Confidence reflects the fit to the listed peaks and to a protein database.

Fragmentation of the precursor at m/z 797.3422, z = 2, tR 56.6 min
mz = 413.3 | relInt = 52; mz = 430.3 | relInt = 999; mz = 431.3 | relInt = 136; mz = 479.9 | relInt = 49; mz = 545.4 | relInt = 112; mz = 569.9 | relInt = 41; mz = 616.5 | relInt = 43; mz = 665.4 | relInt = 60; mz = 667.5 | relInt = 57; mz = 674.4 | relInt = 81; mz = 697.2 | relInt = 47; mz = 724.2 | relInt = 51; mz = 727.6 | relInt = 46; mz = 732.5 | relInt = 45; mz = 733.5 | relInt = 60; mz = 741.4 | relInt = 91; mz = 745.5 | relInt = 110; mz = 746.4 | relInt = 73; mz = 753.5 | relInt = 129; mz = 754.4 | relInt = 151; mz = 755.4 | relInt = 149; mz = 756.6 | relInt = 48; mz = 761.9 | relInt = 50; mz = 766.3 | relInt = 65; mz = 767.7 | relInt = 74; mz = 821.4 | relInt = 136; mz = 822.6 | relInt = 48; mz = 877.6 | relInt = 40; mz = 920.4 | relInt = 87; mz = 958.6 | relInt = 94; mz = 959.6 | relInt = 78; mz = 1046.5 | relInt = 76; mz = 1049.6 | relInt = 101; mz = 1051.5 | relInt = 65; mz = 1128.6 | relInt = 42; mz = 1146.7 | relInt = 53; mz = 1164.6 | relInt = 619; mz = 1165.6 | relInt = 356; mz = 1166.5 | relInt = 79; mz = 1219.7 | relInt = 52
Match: (+42.01)-ASSSSSSHFEDPSAR
Conf.: 99%
Mods: acetylation on the N-terminus; Theoretical neutral mass: 1592.6703 Da; Bonds covered: 6 of 14; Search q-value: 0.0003; Order not fixed by the main ion series: A1-S4, P12-R15
Peak assignments:
* 430.3 = y4
* 545.4 = y5
* 674.4 = y6
* 821.4 = y7
* 958.6 = y8
* 479.9 = y8++
* 1219.7 = y11
* 920.4 = b9
* 1049.6 = b10
* 1164.6 = b11
* 413.3 = y4-NH3
* 745.5 = a8
* 431.3 = y4 isotope
* 822.6 = y7 isotope
* 1165.6 = b11 isotope

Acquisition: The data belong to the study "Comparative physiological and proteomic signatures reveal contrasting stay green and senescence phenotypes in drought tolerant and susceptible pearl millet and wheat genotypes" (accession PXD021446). The study's record names Triticum aestivum and [Pennisetum] glaucum subsp. monodii. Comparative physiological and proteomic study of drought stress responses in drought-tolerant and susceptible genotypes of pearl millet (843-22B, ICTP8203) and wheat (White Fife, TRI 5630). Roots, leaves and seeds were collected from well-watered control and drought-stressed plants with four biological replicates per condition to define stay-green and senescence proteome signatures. Sample conditions: extract: total protein, SDS-PAGE pre-fractionated, in-gel tryptic digest. Cleaved with trypsin. The instrument in this experiment was LTQ Orbitrap Elite; ions were fragmented by CID. Expect fragment mass errors of up to 0.5 m/z.